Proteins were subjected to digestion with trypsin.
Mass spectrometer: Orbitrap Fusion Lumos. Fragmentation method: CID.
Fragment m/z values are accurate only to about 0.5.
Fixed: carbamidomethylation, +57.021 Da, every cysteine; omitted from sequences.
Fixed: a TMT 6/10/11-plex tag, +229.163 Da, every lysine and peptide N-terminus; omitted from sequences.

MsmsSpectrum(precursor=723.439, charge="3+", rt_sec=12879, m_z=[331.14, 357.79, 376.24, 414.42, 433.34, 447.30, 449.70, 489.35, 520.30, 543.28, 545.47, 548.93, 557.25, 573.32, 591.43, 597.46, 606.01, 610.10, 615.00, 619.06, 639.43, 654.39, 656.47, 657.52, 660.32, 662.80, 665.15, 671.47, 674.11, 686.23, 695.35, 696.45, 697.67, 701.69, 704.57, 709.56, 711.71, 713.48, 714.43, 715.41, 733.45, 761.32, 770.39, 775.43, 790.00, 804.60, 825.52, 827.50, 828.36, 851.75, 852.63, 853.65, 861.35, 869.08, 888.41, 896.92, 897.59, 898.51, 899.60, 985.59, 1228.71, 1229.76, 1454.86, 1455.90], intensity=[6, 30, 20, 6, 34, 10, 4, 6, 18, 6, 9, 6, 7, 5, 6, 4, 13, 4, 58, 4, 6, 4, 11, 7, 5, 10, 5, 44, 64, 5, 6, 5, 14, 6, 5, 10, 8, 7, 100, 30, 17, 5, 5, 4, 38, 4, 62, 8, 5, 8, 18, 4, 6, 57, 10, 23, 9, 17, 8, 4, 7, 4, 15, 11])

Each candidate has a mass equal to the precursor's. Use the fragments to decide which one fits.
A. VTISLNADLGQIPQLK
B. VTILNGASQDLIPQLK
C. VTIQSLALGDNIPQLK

B, namely VTILNGASQDLIPQLK. Count the b and y ions that match: 11 for A, 14 for B and 10 for C.

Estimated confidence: almost certain
Explained peaks: 357.79 -> y4++ | 376.24 -> y1 | 489.35 -> y2 | 543.28 -> b3 | 557.25 -> b9++ | 606.01 -> b10-H2O++ | 615.00 -> b10++ | 656.47 -> b4 | 671.47 -> b11++ or y10++ | 714.43 -> y4 | 715.41 -> y4 iso1 | 770.39 -> b5 | 896.92 -> b15++ | 898.51 -> b7 | 899.60 -> b7 iso1 | 985.59 -> b8 | 1228.71 -> b10 | 1229.76 -> b10 iso1 | 1454.86 -> b12 | 1455.90 -> b12 iso1